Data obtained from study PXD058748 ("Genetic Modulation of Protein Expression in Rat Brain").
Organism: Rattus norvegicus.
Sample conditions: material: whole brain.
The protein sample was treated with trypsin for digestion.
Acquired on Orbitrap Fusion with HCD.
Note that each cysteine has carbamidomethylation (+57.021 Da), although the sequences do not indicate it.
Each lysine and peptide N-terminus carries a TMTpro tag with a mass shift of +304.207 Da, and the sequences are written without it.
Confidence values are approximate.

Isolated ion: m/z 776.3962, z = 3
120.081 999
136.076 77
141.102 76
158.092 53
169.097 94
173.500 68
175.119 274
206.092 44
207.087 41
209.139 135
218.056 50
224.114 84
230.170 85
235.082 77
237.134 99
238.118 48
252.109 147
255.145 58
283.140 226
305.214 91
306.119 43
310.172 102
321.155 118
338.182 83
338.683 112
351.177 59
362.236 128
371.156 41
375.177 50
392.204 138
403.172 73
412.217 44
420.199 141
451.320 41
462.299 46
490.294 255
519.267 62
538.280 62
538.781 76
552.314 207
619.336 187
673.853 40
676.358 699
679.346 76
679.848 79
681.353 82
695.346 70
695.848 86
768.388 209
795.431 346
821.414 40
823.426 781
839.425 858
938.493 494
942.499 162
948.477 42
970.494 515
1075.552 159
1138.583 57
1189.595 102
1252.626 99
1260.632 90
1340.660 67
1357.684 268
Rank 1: GQEGFFPANHVASETLYR, confident, 99%
Chemical formula: C99[13C]7H156N26[15N]2O31; Monoisotopic mass: 2326.1667 Da; Explained intensity: 88%; Bond coverage: 16 of 17; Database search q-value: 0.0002; Measured neutral mass: 2326.167 Da
Assignments:
| m/z | ion |
|---|---|
| 120.081 | F immonium |
| 839.425 | y7 |
| 823.426 | b5 |
| 676.358 | b4 |
| 970.494 | b6 |
| 938.493 | y8 |
| 795.431 | a5 |
| 175.119 | y1 |
| 1357.684 | y12 |
| 490.294 | b2 |
| 283.140 | int. PAN |
| 768.388 | y6 |
| 552.314 | y4 |
| 619.336 | b3 |
| 942.499 | a6 |
| 1075.552 | y9 |
| 252.109 | int. NH |
| 420.199 | int. PANH |
| 209.139 | int. HV-CO |
| 362.236 | b1 |
| 321.155 | y2-NH3 |
| 1189.595 | y10 |
| 1252.626 | b9 |
| 237.134 | int. HV |
| 169.097 | int. PA |
| 305.214 | tag ion |
| 1260.632 | y11 |
| 695.848 | b10++ M+1 |
| 224.114 | int. NH-CO |
| 338.182 | y2 |
| 681.353 | y5 |
| 679.848 | y12++ M+1 |
| 136.076 | Y immonium |
| 538.781 | y9++ M+1 |
| 141.102 | int. PA-CO |
| 679.346 | y12++ |
| 695.346 | b10++ |
| 1340.660 | y12-NH3 |
| 519.267 | int. PANHV |
| 538.280 | y9++ |
| 351.177 | int. NHV |
| 1138.583 | b8 |
| 158.092 | y1-NH3 |
| 462.299 | a2 |
| 821.414 | y7-H2O |